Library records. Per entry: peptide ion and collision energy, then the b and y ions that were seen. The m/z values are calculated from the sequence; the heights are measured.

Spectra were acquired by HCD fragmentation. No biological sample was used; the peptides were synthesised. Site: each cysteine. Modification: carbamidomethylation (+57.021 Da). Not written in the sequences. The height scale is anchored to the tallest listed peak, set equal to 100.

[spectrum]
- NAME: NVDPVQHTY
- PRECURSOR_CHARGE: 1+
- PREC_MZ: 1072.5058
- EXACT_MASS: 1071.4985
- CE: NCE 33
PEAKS
214.119 / 16 b2
283.129 / 8 y2
329.146 / 18 b3
420.188 / 74 y3
426.198 / 15 b4
525.267 / 8 b5
548.246 / 21 y4
653.325 / 17 b6
744.367 / 100 y6
790.384 / 33 b7
859.394 / 14 y7
891.432 / 15 b8

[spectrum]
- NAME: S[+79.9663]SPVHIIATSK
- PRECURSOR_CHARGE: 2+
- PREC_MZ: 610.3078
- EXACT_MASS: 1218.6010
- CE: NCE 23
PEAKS
147.113 / 12 y1
234.145 / 15 y2
335.193 / 7 y3
385.232 / 4 y7^2
406.230 / 20 y4
483.293 / 100 y9^2
519.314 / 18 y5
526.809 / 43 y10^2
632.398 / 15 y6
701.302 / 7 b6
769.457 / 29 y7
814.386 / 7 b7
868.525 / 22 y8
885.423 / 5 b8
965.578 / 7 y9

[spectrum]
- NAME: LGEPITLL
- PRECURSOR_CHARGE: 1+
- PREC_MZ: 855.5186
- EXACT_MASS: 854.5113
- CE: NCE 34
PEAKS
171.113 / 13 b2
300.155 / 27 b3
397.208 / 45 b4
510.292 / 43 b5
556.370 / 100 y5
611.340 / 48 b6
724.424 / 44 b7

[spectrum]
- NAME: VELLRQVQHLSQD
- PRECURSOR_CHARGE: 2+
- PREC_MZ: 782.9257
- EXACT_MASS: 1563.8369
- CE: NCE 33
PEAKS
134.045 / 7 y1
229.118 / 21 b2
262.103 / 8 y2
342.202 / 8 b3
349.135 / 13 y3
483.790 / 12 b8^2
552.320 / 98 b9^2
599.278 / 18 y5
608.862 / 42 b10^2
611.388 / 9 b5
652.378 / 46 b11^2
716.407 / 19 b12^2
838.515 / 19 b7
966.573 / 100 b8
1103.632 / 42 b9
1216.716 / 13 b10

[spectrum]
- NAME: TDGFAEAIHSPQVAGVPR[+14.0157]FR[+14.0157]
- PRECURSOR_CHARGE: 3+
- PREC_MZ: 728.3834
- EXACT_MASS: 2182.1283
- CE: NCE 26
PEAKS
189.135 / 2 y1
217.082 / 3 b2
274.103 / 10 b3
421.172 / 6 b4
492.209 / 7 b5
577.843 / 15 y10^2
603.373 / 2 y4
621.251 / 5 b6
621.359 / 41 y11^2
689.889 / 100 y12^2
692.289 / 15 b7
746.431 / 48 y13^2
781.949 / 57 y14^2
805.373 / 10 b8
846.471 / 41 y15^2
881.989 / 44 y16^2
942.432 / 11 b9
955.523 / 3 y17^2
984.034 / 14 y18^2
1029.464 / 3 b10

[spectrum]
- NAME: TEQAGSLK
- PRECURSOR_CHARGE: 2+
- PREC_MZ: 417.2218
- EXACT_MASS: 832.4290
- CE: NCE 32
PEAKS
147.113 / 100 y1
231.098 / 68 b2
260.197 / 36 y2
347.229 / 20 y3
359.156 / 3 b3
404.250 / 59 y4
475.287 / 98 y5
603.346 / 92 y6
732.389 / 31 y7

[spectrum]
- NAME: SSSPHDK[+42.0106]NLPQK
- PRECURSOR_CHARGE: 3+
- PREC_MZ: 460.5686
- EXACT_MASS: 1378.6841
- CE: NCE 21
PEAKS
147.113 / 3 y1
175.071 / 22 b2
372.224 / 13 y3
485.308 / 1 y4
504.741 / 2 b9^2
511.275 / 35 y8^2
559.801 / 32 y9^2
599.351 / 2 y5
603.317 / 100 y10^2
646.833 / 42 y11^2
884.484 / 2 y7
895.390 / 2 b8

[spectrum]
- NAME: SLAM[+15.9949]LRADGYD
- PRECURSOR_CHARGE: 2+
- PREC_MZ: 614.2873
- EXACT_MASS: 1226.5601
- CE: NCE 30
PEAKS
134.045 / 34 y1
201.123 / 79 b2
272.160 / 29 b3
297.108 / 22 y2
354.130 / 5 y3
419.196 / 12 b4
466.237 / 8 b9^2
478.711 / 2 y8^2
514.229 / 14 y9^2
532.280 / 6 b5
540.194 / 3 y5
570.771 / 4 y10^2
688.381 / 9 b6
696.295 / 25 y6
759.418 / 7 b7
809.379 / 41 y7
874.445 / 19 b8
931.467 / 56 b9
956.414 / 44 y8
1027.451 / 100 y9
1094.530 / 14 b10
1140.535 / 3 y10

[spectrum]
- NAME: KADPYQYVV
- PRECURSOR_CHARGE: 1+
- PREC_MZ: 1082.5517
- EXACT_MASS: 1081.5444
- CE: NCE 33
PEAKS
200.139 / 7 b2
315.166 / 100 b3
412.219 / 7 b4
508.277 / 9 y4
575.282 / 54 b5
703.341 / 68 b6
768.393 / 46 y6
866.404 / 78 b7
965.473 / 61 b8

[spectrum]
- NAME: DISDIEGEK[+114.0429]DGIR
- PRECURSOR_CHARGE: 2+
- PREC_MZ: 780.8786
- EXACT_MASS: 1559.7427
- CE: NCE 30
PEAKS
175.119 / 10 y1
229.118 / 40 b2
288.203 / 5 y2
316.150 / 21 b3
345.224 / 25 y3
431.177 / 46 b4
460.251 / 11 y4
509.252 / 5 y8^2
544.261 / 11 b5
565.794 / 9 y9^2
623.307 / 6 y10^2
666.823 / 26 y11^2
673.304 / 7 b6
702.389 / 21 y5
831.432 / 13 y6
888.453 / 94 y7
1017.496 / 100 y8
1130.580 / 31 y9
1245.607 / 18 y10
1332.639 / 32 y11